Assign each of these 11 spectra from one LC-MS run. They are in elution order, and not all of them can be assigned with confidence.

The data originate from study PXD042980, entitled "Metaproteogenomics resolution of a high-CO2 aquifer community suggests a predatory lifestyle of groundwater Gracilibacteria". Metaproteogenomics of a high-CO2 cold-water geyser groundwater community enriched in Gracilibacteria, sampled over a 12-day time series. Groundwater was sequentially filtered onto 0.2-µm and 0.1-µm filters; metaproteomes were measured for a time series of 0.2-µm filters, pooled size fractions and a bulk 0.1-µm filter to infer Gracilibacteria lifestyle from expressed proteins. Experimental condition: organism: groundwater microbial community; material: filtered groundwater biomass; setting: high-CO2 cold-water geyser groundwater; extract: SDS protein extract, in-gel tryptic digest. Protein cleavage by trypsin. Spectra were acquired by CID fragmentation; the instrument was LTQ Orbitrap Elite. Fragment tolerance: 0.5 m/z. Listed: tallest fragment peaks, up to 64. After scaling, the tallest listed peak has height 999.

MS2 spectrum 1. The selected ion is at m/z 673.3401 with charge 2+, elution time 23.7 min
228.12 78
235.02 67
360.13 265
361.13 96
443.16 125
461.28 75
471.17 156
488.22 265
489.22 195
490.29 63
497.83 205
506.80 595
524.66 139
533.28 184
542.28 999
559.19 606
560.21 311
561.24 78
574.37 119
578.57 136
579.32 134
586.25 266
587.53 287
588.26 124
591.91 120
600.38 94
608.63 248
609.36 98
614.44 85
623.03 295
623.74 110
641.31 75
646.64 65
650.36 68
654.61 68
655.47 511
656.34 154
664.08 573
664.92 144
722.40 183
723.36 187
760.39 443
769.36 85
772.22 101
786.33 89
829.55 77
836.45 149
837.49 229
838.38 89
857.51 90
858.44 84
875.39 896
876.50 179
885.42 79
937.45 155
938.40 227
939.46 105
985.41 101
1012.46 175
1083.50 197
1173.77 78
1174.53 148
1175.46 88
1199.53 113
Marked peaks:
y4	461.28
y5	574.37
y7	760.39
y8	875.39
y9	1012.46
y9++	506.80
y10	1083.50
y10++	542.28
y11++	591.91
b4	471.17
b5	586.25
b7	772.22
b8	885.42
b11	1199.53
b11++	600.38
y2-H2O	228.12
a2	235.02
prec-H2O++	664.08
y8 iso1	876.50
Interpretation: YVAHN[Deamidated]GEINTVK
Match confidence: 0.99
Monoisotopic mass: 1344.6674 Da
Matched intensity: 42%
Bonds covered: 8 of 11

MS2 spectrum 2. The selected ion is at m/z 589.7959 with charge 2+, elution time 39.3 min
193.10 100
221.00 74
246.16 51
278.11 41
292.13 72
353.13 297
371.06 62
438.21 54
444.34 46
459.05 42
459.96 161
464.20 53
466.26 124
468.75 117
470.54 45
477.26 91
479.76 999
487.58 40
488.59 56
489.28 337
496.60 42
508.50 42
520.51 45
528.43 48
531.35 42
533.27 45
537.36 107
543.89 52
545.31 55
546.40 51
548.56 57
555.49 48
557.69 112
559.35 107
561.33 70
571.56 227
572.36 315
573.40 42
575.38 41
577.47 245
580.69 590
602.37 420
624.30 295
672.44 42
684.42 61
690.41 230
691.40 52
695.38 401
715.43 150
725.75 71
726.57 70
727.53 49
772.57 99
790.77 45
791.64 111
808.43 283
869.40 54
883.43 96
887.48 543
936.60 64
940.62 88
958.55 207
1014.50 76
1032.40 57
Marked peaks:
y2	246.16
y4	489.28
y5	602.37
y6	715.43
y7	772.57
y8	887.48
y8++	444.34
y9	958.55
y9++	479.76
y10++	561.33
b2	221.00
b3	292.13
b5	464.20
b7	690.41
y8-H2O	869.40
y9-H2O	940.62
b6-H2O	559.35
b7-H2O	672.44
a2	193.10
prec-H2O++	580.69
b7 iso1	691.40
Interpretation: GYAN[Deamidated]GLINEAR
Match confidence: 0.99
Monoisotopic mass: 1177.5728 Da
Matched intensity: 50%
Bonds covered: 8 of 10

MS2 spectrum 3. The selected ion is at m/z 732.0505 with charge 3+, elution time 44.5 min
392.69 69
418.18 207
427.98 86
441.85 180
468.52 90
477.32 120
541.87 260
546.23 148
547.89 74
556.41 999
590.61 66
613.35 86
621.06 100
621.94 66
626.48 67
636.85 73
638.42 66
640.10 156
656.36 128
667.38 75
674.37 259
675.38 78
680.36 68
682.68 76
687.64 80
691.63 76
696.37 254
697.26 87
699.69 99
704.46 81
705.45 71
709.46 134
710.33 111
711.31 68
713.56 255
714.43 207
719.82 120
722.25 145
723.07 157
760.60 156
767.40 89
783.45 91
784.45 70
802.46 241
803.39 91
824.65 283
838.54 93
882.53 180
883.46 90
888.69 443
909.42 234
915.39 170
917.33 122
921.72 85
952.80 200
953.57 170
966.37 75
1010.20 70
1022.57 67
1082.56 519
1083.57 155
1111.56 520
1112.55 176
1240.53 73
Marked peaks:
y4	418.18
y5	546.23
y6	674.37
y7	802.46
y8	915.39
y10	1111.56
y10++	556.41
y11	1240.53
y11++	621.06
b5	613.35
b7	783.45
b8	882.53
b8++	441.85
b9++	477.32
b10	1082.56
b10++	541.87
b11++	590.61
b12++	640.10
b13++	696.37
b14++	760.60
b15++	824.65
b16++	888.69
b17++	917.33
b18++	952.80
b19++	1010.20
y12++ or y6-H2O	656.36
y6 iso1	675.38
y7 iso1	803.39
b8 iso1	883.46
b10 iso1	1083.57
y10 iso1	1112.55
Interpretation: NRVNELGVAEPVIQQQGADR selected as M+1
Match confidence: 0.99
Monoisotopic mass: 2192.1298 Da
Matched intensity: 66%
Bonds covered: 14 of 19

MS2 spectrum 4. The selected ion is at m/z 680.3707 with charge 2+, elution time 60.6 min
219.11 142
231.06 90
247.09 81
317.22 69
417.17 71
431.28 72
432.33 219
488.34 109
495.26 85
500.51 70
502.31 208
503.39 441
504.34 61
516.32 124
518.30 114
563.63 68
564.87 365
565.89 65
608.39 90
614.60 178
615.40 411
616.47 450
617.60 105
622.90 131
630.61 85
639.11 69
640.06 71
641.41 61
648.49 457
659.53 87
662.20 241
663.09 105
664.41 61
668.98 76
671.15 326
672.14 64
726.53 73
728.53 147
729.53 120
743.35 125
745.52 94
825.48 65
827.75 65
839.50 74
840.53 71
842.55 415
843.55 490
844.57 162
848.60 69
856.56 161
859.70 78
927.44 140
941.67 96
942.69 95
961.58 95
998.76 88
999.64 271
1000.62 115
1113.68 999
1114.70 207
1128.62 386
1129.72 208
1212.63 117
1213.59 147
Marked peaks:
y3	317.22
y4	431.28
y5	502.31
y6	615.40
y7	728.53
y8	842.55
y9	941.67
y10	998.76
y11	1113.68
y12	1212.63
b2	247.09
b5	518.30
b7	745.52
b12	1213.59
y8-NH3	825.48
a2	219.11
prec-H2O++	671.15
y11 iso1	1114.70
Interpretation: M[Oxidation]VN[Deamidated]GVNILANAVK
Match confidence: 0.80
Lower-ranked matches: M[Oxidation]VNGVNILAN[Deamidated]AVK (0.10)
Positional isomers that this scan does not fully resolve.

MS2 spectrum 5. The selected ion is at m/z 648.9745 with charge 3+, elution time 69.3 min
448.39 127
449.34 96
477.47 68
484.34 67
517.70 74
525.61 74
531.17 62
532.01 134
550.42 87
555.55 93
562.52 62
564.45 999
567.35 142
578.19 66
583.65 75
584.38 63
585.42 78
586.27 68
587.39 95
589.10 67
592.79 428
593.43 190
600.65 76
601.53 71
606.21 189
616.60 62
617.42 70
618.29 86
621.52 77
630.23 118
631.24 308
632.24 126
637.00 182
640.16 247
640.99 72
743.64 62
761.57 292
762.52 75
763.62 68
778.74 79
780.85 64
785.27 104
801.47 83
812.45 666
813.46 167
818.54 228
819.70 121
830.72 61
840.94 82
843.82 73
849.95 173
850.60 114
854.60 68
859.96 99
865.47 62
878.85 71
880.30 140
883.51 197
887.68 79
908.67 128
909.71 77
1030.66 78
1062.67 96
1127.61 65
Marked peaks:
y4	477.47
y7	812.45
y8	883.51
y9	1030.66
y10	1127.61
y10++	564.45
y11++	592.79
y16++	849.95
b7	761.57
b8	818.54
b10	1062.67
b10++	532.01
b11++	567.35
y8-H2O	865.47
y10-H2O++	555.55
y16-H2O++	840.94
b8-NH3	801.47
b7 iso1	762.52
y7 iso1	813.46
b8 iso1	819.70
Interpretation: FVESGQLGPFAN[Deamidated]GYWGSK
Match confidence: 0.95
Monoisotopic mass: 1943.9054 Da
Matched intensity: 50%
Bonds covered: 7 of 17

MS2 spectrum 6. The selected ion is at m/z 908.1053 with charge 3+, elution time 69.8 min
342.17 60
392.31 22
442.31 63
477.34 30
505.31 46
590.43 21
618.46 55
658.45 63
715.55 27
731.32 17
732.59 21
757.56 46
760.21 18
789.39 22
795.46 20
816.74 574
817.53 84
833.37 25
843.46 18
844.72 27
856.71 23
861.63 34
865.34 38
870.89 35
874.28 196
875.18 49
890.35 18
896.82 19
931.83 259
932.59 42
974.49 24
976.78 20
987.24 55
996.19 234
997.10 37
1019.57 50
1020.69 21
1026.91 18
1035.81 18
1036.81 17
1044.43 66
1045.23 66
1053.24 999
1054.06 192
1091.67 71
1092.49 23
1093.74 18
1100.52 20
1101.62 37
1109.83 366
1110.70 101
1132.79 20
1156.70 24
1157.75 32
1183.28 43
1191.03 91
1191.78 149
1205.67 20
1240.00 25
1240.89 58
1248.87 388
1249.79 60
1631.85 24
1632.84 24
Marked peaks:
y4	442.31
y6	658.45
y7	757.56
y8	856.71
y9	1019.57
y10	1156.70
y14	1631.85
y14++	816.74
y15++	874.28
y16++	931.83
y17++	996.19
y18++	1053.24
y19++	1109.83
y20++	1191.03
y21++	1248.87
b3	342.17
b4	505.31
b5	618.46
b6	732.59
b7	861.63
b9	1091.67
b6-NH3	715.55
a4	477.34
a5	590.43
y9 iso1	1020.69
b9 iso1	1092.49
y14 iso1	1632.84
Interpretation: LLDYLNQ[Deamidated]DDPNTYHYVVSEPLGR
Match confidence: 0.55
Lower-ranked matches: LLDYLNQDDPN[Deamidated]TYHYVVSEPLGR (0.35); LLDYLN[Deamidated]QDDPNTYHYVVSEPLGR (0.05)
Positional isomers that this scan does not fully resolve.

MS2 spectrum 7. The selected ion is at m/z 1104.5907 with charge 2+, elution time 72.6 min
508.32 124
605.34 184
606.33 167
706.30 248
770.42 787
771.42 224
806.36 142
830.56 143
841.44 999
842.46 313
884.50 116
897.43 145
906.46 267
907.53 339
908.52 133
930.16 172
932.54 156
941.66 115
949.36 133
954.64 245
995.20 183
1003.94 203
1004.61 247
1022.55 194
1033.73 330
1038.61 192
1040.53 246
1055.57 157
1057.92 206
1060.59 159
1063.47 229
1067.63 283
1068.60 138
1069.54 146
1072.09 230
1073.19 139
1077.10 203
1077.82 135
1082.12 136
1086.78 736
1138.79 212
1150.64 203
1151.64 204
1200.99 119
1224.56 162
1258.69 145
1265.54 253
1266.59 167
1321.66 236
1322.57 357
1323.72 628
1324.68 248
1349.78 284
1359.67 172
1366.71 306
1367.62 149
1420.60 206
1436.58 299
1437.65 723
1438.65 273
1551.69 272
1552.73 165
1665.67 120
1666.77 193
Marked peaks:
y6	706.30
y9	1067.63
y12	1366.71
y13	1437.65
y15	1666.77
b8	770.42
b9	841.44
y12-NH3	1349.78
b8 iso1	771.42
b9 iso1	842.46
y9 iso1	1068.60
y12 iso1	1367.62
y13 iso1	1438.65
Interpretation: NGQAGITKALVSITFDNSDKK selected as M+1
Match confidence: 0.30
Lower-ranked matches: something else (0.70)

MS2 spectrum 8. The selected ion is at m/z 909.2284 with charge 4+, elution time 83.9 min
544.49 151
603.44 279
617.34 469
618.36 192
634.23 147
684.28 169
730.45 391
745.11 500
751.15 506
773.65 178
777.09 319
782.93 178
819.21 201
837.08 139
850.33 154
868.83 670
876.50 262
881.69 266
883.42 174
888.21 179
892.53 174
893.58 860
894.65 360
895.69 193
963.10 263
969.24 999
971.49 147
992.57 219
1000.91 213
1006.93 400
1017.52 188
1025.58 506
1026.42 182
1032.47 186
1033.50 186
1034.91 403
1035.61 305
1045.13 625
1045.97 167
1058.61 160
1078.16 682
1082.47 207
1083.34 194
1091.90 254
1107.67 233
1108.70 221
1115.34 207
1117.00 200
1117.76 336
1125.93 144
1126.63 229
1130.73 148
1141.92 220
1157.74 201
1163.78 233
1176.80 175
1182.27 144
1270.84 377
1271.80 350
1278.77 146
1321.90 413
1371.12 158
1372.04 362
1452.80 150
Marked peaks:
y5	617.34
y6	730.45
y7	893.58
y8	992.57
y9	1107.67
y10	1270.84
y18++	1034.91
b9	971.49
b12++	634.23
b16++	819.21
b17++	868.83
b21++	1082.47
b22++	1125.93
b22+++	751.15
b23++	1182.27
b26++	1371.12
y7-NH3	876.50
y5 iso1	618.36
y7 iso1	894.65
y10 iso1	1271.80
Interpretation: VKEFAIVALHSAPSDAVAEINSLYDVYLDVQQK selected as M+1
Match confidence: 0.20
Lower-ranked matches: VKEFAIVALHSAPSDAVAEIN[Deamidated]SLYDVYLDVQQK (0.10); something else (0.70)
Either deamidation, or the instrument picked a heavier isotope.

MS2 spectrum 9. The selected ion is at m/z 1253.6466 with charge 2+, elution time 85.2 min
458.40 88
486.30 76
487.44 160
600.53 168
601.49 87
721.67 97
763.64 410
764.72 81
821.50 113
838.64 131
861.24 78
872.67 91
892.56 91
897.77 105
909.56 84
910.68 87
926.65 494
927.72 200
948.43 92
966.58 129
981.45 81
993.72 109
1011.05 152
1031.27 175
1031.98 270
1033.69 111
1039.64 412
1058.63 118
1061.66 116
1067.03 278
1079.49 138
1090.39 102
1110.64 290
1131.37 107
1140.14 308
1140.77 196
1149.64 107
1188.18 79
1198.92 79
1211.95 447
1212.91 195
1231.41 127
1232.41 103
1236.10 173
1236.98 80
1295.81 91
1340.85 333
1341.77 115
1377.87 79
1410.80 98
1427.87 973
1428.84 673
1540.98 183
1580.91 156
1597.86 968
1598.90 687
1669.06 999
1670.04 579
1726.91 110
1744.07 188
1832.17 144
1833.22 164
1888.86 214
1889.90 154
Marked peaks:
y5	487.44
y6	600.53
y7	763.64
y8	926.65
y9	1039.64
y10	1110.64
y11	1211.95
y12	1340.85
y13	1427.87
y14	1540.98
y15	1597.86
y16	1669.06
y17	1832.17
y20++	1031.27
y21++	1067.03
y22++	1140.14
b8	838.64
b9	909.56
b10	966.58
b11	1079.49
b13	1295.81
b16	1580.91
b17	1744.07
y13-NH3	1410.80
y22-H2O++	1131.37
b5-NH3	486.30
b8-NH3	821.50
b9-NH3	892.56
b10-H2O	948.43
b11-H2O	1061.66
b12-NH3	1149.64
b17-NH3	1726.91
b18-H2O or y18	1888.86
y7 iso1	764.72
y8 iso1	927.72
y11 iso1	1212.91
y12 iso1	1341.77
y13 iso1	1428.84
y15 iso1	1598.90
y16 iso1	1670.04
y17 iso1	1833.22
Interpretation: NLFAGN[Deamidated]GYAGLSETALYYIGGIIK
Match confidence: 0.90
Monoisotopic mass: 2505.2791 Da
Matched intensity: 81%
Bonds covered: 16 of 23

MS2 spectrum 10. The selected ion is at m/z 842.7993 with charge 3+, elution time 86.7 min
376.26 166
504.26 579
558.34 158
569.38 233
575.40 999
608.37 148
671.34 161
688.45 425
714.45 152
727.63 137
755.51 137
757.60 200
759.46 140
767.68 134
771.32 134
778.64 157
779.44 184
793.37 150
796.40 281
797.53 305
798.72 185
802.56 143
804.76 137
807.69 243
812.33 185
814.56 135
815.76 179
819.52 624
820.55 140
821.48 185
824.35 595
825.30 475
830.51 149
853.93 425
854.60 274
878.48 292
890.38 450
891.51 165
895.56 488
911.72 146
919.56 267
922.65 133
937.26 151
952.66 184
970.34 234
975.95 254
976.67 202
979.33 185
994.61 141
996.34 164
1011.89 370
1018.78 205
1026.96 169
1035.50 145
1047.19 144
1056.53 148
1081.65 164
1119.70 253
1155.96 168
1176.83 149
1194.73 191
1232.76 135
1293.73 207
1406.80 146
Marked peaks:
y3	376.26
y4	504.26
y5	575.40
y6	688.45
y7	819.52
y8	890.38
y10	1119.70
y11	1232.76
y18++	979.33
y19++	1035.50
b5	569.38
b7	796.40
b8	895.56
b9	952.66
b10	1081.65
b11	1194.73
b12	1293.73
b13	1406.80
b16++	853.93
b17++	919.56
b19++	1011.89
y5-NH3	558.34
y6-NH3	671.34
b8-NH3	878.48
y14-H2O++ or b7-H2O	778.64
y7 iso1	820.55
y8 iso1	891.51
Interpretation: VDQLINLVGELVITQAMLAQNSR selected as M+1
Match confidence: 0.99
Monoisotopic mass: 2524.3683 Da
Matched intensity: 53%
Bonds covered: 15 of 22

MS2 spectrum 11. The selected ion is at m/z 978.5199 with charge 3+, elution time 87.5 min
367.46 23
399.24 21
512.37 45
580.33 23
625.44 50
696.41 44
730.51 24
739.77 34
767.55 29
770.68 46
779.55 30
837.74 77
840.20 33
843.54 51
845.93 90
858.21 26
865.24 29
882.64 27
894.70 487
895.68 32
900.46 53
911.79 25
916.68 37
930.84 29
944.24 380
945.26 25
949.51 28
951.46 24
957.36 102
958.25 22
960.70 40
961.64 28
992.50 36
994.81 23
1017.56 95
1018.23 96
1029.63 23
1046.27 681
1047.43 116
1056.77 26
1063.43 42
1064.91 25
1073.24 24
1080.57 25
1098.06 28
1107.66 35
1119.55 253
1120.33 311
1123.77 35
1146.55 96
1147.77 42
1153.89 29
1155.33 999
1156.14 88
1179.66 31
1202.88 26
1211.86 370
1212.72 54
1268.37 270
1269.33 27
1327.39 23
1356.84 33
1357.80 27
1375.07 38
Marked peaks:
y9	992.50
y10	1107.66
y17++	894.70
y18++	944.24
y19++	1017.56
y20++	1046.27
y21++	1119.55
y22++	1155.33
y23++	1211.86
y24++	1268.37
y24+++	845.93
b4	399.24
b5	512.37
b6	625.44
b7	696.41
b8	843.54
b9	900.46
b11	1146.55
b21++	1080.57
Interpretation: ADLVLLAM[Oxidation]GFVSPVANVLDAFGIDKDAR
Match confidence: 0.90
Monoisotopic mass: 2932.5368 Da
Matched intensity: 68%
Bonds covered: 11 of 27